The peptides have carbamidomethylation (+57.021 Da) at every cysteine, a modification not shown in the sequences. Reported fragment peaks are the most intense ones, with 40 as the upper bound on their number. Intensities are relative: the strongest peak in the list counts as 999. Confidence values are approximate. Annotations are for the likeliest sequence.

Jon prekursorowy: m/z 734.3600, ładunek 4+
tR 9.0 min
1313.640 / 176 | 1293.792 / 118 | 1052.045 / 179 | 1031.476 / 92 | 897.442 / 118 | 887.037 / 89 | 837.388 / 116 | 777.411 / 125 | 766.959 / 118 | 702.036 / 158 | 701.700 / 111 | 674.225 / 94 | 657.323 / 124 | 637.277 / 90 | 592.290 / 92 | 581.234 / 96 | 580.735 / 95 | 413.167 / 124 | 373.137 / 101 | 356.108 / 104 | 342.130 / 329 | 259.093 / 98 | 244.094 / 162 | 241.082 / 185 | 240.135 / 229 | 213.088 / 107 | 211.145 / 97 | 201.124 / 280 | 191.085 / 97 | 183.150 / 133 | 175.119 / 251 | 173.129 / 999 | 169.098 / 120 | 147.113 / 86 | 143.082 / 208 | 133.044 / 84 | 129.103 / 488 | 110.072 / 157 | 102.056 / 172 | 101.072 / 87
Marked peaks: 175.119: y1 +R | 837.388: y7 | 1031.476: y9 +GH | 1313.640: y12 +PGK | 657.323: y12^2+ | 897.442: y16^2+ | 1052.045: y19^2+ +PIV | 701.700: y19^3+ | 201.124: b2 +SL | 592.290: b16^3+ | 173.129: a2 | 183.150: int(PI-CO) | 211.145: int(PI) | 241.082: int(EE-H2O) | 244.094: int(DQ) | 259.093: int(EE) | 373.137: int(EDQ) | 101.072: Q immonium | 102.056: E immonium | 110.072: H immonium | 702.036: y19^3+ 13C
First choice: SLEEDQEPIVSHQKPGKGHSNAFQDR selected as M+1 - strong
PTMs: none
Elemental formula: C124H193N39O44
Share of listed intensity explained: 58%
Protein's organism: Homo sapiens
Neutral mass: 2933.411 Da (M+1 peak)
Stretches of unproven order: S1-L2, E3-E7, P8-V10, S11-K14, P15-G16, G18-H19, S20-D25

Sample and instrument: Taxon: Homo sapiens. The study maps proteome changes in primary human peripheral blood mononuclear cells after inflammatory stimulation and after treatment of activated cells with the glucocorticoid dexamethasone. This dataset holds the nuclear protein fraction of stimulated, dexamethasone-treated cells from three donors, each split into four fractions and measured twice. Recorded for this sample: material: peripheral blood mononuclear cells; treatment: inflammatory stimulation plus dexamethasone; extract: nuclear proteins; method: Q Exactive LC-MS/MS. Proteins were cut into peptides with trypsin. Fragmentation = HCD.